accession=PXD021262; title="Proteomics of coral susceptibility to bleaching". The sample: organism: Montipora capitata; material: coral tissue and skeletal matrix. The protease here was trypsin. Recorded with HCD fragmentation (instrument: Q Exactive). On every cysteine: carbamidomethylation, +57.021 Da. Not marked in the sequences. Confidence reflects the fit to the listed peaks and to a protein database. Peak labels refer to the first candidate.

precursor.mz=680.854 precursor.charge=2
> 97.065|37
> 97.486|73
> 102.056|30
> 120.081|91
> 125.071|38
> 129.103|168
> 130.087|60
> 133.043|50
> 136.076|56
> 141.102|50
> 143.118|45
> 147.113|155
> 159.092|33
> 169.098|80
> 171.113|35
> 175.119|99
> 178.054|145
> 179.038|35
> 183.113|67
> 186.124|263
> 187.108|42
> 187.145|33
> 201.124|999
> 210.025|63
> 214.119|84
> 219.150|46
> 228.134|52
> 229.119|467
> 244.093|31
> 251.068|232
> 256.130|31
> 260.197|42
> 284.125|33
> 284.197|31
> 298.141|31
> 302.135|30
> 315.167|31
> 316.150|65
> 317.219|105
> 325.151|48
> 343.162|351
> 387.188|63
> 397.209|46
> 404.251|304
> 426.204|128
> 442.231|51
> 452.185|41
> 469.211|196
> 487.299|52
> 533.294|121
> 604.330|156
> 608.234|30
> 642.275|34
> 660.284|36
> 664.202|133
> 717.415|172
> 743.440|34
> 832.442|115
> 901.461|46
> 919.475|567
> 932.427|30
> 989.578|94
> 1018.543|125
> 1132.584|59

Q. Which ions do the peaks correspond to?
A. {"y1 +K": 147.113, "y2 +L": 260.197, "y3 +G": 317.219, "y4 +S": 404.251, "y5 +E": 533.294, "y6 +A": 604.330, "y7 +L": 717.415, "y8 +D": 832.442, "y9 +S": 919.475, "y10 +V": 1018.543, "y11 +N": 1132.584, "b2 +DL": 229.119, "b3 +N": 343.162, "b4 +V": 442.231, "y1-H2O": 129.103, "y1-NH3": 130.087, "y9-H2O": 901.461, "b3-H2O": 325.151, "a2": 201.124, "a3": 315.167, "internal GL-CO": 143.118, "internal VS-H2O": 169.098, "internal GL": 171.113, "internal NV-CO": 186.124, "internal VS": 187.108, "internal NV": 214.119, "internal LN": 228.134, "internal VSD-H2O": 284.125, "internal SDL-H2O": 298.141, "internal VSD": 302.135, "internal SDL": 316.150, "internal SDLA": 387.188, "immonium E": 102.056}

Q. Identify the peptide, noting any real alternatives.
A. DLNVSDLAESGLK - 99%

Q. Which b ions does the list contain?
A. b2, b3 and b4.

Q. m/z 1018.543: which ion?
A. m/z 1018.543: y10, the last 10 residues (VSDLAESGLK), charge 1+.

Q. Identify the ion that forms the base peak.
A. m/z 201.124 is assigned as a2, that is, the first 2 residues (DL), charge 1+, minus CO.

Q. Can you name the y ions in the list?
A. y1, y2, y3, y4, y5, y6, y7, y8, y9, y10 and y11.